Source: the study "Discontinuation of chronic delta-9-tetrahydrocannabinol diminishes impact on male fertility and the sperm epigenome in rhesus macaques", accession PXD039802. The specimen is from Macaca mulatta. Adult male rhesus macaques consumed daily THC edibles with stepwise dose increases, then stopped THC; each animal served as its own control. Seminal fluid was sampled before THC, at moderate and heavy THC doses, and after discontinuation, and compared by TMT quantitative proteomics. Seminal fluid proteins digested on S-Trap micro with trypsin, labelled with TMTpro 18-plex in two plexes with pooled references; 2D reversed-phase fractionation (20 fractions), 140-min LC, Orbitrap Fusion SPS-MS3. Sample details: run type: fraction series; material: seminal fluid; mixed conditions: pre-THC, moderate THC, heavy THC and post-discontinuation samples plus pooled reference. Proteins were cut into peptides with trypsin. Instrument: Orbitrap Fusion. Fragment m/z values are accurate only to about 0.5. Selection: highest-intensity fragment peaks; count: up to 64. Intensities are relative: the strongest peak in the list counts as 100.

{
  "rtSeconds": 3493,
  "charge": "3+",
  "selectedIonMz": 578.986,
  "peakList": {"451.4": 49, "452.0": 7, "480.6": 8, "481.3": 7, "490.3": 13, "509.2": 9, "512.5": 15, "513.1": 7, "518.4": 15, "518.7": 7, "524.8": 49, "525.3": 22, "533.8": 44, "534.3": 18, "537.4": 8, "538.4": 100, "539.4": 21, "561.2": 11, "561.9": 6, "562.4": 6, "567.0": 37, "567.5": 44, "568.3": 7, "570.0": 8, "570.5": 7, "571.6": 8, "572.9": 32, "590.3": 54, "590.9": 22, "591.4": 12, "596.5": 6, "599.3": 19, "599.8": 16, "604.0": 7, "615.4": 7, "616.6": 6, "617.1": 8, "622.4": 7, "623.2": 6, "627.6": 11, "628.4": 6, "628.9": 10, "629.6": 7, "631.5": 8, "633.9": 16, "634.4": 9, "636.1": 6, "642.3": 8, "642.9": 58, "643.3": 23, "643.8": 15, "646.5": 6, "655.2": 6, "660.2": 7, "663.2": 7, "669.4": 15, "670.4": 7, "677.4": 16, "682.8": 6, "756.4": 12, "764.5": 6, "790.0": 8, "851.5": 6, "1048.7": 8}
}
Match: [TMTpro]-IMQSSQSMSK[TMTpro] 99%
Modifications: a TMTpro tag on the N-terminus and a TMTpro tag on K10
Matched peaks: 451.4 is y1, 490.3 is b6(2+), 524.8 is b7-18(2+), 533.8 is b7(2+), 538.4 is y2, 539.4 is y2 isotope, 590.3 is b8-18(2+), 599.3 is b8(2+), 633.9 is b9-18(2+), 642.9 is b9(2+), 669.4 is y3, 670.4 is y3 isotope, 677.4 is b3, 756.4 is y4, 764.5 is b4, 851.5 is b5